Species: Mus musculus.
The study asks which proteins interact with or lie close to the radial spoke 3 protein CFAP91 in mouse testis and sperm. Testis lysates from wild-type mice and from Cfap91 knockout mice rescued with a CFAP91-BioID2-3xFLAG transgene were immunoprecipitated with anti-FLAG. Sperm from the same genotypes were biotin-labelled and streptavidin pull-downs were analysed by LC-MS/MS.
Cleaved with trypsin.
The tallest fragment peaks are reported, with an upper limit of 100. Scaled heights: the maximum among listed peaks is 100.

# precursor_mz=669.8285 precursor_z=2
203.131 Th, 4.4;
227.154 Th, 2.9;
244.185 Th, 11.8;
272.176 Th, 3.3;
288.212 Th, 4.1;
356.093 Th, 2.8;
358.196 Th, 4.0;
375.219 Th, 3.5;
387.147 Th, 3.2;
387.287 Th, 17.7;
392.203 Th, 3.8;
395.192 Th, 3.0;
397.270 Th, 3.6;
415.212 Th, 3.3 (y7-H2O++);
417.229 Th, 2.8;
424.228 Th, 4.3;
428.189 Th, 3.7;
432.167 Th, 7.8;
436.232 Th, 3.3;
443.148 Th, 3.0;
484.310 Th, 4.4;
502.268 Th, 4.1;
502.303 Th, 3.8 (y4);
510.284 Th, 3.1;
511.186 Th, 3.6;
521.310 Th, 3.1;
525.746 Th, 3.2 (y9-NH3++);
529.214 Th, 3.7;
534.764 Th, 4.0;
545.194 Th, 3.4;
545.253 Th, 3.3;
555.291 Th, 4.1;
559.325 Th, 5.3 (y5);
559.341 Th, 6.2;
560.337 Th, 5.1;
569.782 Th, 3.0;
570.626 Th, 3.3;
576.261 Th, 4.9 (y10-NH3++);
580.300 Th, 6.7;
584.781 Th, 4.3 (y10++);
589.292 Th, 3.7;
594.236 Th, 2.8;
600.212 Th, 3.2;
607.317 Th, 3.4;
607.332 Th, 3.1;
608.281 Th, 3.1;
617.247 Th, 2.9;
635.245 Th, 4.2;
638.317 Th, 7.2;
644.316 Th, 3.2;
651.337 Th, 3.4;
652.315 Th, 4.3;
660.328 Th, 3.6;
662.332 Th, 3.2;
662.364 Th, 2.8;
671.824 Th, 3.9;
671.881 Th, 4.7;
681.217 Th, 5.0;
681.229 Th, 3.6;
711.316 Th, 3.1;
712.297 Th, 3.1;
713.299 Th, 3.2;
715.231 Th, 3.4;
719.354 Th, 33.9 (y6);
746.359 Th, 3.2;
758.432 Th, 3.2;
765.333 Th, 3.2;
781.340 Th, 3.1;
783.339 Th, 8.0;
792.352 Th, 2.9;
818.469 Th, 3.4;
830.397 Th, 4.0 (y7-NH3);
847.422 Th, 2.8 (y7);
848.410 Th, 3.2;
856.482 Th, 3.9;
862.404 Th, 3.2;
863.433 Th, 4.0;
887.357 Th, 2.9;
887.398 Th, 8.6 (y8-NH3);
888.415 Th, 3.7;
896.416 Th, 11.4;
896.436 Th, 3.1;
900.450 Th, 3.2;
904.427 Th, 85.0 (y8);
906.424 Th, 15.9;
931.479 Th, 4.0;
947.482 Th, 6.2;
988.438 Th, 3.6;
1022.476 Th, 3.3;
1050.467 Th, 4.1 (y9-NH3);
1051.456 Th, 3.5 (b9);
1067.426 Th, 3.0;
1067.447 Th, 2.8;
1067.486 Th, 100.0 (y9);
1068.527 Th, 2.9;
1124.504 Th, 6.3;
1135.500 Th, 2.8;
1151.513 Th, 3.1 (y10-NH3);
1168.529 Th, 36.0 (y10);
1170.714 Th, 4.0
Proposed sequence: [Carbamidomethyl]-ITYGQC[Carbamidomethyl]GDVLR
Confidence: highly likely, 85%
Mods: carbamidomethylation on the N-terminus and carbamidomethylation on C6; Monoisotopic mass: 1337.6398 Da; Precursor mass error: +2.0 ppm; Intensity explained: 46%; Residues the ladder does not order: D8-V9, L10-R11